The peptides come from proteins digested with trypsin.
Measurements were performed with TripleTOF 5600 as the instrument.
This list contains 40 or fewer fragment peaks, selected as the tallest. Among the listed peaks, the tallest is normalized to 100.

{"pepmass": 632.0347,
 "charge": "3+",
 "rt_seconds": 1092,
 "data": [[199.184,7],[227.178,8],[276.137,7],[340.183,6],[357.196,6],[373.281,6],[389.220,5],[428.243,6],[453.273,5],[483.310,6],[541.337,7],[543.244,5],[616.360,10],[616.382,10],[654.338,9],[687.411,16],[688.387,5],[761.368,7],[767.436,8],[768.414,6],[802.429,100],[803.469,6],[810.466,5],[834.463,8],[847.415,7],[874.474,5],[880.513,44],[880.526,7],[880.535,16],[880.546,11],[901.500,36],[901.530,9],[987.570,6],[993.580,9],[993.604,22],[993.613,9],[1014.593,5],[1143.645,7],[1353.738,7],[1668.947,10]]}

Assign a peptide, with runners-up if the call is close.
{"LLDKAPLELVDANELLK": "99%"}

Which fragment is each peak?
y3 +LLK = 373.28, y5 +NE = 616.36, y6 +A = 687.41, y7 +D = 802.43, y8 +V = 901.50, y9 +L = 1014.59, y10 +E = 1143.65, y12 +PL = 1353.74, y15++ +DKA = 834.46, b2 +LL = 227.18, b5 +DKA = 541.34, b8 +PLE = 880.51, b9 +L = 993.60, b4-NH3 = 453.27, b13-NH3++ = 688.39, a2 = 199.18

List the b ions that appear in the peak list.
b2, b5, b8 and b9.

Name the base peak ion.
Assignment for m/z 802.429: y7, i.e. the last 7 residues (DANELLK), charge 1+.